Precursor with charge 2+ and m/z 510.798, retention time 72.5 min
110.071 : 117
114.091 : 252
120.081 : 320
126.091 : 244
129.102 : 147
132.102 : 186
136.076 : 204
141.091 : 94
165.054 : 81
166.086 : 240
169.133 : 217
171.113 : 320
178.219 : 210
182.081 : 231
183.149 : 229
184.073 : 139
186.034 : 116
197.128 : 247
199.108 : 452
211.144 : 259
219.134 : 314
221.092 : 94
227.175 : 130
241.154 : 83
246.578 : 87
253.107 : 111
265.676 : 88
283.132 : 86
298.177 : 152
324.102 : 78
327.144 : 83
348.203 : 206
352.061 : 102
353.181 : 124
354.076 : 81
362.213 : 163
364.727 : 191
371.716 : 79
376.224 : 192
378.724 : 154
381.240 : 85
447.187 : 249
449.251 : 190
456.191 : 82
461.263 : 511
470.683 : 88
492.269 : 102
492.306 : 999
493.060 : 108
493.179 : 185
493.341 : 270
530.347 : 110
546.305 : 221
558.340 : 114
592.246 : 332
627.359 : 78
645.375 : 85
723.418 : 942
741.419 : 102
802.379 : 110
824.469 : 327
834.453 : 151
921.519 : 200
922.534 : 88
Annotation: y1 (166.086), y3 (376.224), y6 (723.418), y6++ (362.213), y7 (824.469), y8 (921.519), y8++ (461.263), b2 (197.128), b3 (298.177), b6 (645.375), b7++ (371.716), b6-H2O (627.359), a2 (169.133), internal-PIH (348.203), internal-TPIH (449.251), internal-PTPIH (546.305), internal-PIHPI (558.340), immonium H (110.071), immonium F (120.081)
Top candidate: VPTPIHPIF
Confidence: 99%
Lower-ranked matches: nothing close
Modified residues: none
Chemical formula: C51H77N11O11
Theoretical neutral mass: 1019.5804 Da
From protein: Nuclear envelope pore membrane protein POM 121 (POM121, Q96HA1)
Position in protein: 1022-1030
Precursor neutral mass: 1019.581 Da
Order not shown by the fragments: P4-H6

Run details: The sample was prepared from Homo sapiens. Recorded for this sample: extract: HLA-I bound peptides (immunoprecipitation). No protease step here; the peptides were measured undigested. Tandem mass spectra were obtained on Orbitrap Fusion Lumos by means of HCD fragmentation.